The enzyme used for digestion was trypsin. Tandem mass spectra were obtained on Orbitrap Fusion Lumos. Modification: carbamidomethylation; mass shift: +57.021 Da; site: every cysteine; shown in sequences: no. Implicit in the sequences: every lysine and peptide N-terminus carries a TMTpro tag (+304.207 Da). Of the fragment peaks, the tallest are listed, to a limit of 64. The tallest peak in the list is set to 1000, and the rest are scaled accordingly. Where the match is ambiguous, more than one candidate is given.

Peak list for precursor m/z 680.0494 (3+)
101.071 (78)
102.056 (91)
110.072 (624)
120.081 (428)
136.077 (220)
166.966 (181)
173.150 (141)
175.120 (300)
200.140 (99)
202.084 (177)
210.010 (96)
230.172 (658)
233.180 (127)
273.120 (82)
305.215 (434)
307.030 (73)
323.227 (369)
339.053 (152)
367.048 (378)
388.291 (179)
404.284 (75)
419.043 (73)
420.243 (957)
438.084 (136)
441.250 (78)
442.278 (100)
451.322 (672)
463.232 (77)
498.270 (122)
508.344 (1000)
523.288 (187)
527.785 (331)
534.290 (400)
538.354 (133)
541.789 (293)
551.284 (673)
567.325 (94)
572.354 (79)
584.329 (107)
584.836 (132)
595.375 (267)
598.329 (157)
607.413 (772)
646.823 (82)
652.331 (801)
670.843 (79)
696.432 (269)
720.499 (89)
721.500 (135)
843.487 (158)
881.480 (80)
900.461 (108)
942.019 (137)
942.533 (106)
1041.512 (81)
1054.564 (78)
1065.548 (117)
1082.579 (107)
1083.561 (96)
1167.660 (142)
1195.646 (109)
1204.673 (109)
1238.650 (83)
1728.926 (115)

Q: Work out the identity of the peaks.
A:
  451.322 y1 +K
  538.354 y2 +S
  595.375 y3 +G
  696.432 y4 +T
  843.487 y5 +F
  881.480 b4
  441.250 b4(2+)
  498.270 b5(2+) +N
  1082.579 b6 +S
  541.789 b6(2+)
  1195.646 b7 +I
  598.329 b7(2+)
  572.354 b2-17
  1065.548 b6-17
  1054.564 a6
  101.071 Imm-Q
  102.056 Imm-E
  120.081 Imm-F
  136.077 Imm-Y
  305.215 intact tag

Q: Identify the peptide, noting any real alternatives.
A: RQYENSIFTGSK
Confidence: 0.99

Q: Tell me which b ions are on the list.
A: b4, b5, b6 and b7.